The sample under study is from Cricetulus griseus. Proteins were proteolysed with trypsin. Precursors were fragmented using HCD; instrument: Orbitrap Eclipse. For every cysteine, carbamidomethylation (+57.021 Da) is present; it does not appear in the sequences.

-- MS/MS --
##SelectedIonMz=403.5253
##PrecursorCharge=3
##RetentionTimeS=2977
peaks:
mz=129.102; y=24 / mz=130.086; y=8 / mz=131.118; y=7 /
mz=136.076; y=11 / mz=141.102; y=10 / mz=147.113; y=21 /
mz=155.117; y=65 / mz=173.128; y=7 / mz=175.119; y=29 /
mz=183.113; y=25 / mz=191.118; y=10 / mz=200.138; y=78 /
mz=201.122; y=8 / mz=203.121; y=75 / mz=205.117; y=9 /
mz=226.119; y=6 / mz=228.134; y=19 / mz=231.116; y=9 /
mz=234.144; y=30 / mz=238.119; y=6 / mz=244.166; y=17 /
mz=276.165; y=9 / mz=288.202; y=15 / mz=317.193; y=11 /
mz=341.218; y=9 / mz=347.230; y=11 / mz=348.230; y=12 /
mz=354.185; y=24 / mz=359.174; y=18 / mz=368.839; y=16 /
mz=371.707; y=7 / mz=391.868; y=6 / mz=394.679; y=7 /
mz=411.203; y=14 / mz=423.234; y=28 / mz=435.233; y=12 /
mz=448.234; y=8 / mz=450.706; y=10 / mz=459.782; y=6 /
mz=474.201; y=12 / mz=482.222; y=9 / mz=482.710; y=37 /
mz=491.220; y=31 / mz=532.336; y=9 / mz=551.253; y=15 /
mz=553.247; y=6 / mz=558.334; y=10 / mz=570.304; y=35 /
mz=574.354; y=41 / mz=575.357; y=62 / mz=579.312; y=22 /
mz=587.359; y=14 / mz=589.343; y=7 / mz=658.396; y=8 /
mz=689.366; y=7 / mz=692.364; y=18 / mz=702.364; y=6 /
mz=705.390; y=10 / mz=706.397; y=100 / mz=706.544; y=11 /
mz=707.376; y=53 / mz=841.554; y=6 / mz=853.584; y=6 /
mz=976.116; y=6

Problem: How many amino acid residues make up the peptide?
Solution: 9 amino acid residues.

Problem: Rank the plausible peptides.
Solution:
#1 NICNHFFTR, probability 99%

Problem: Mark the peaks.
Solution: 175.119: y1+ | 276.165: y2+ | 423.234: y3+ | 570.304: y4+ | 354.185: y5++ | 411.203: y6++ | 491.220: y7++ | 228.134: b2+ | 482.222: y7-H2O++ | 482.710: y7-NH3++ | 200.138: a2+

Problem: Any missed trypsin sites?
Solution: No.

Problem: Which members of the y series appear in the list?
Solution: y1, y2, y3, y4, y5, y6 and y7.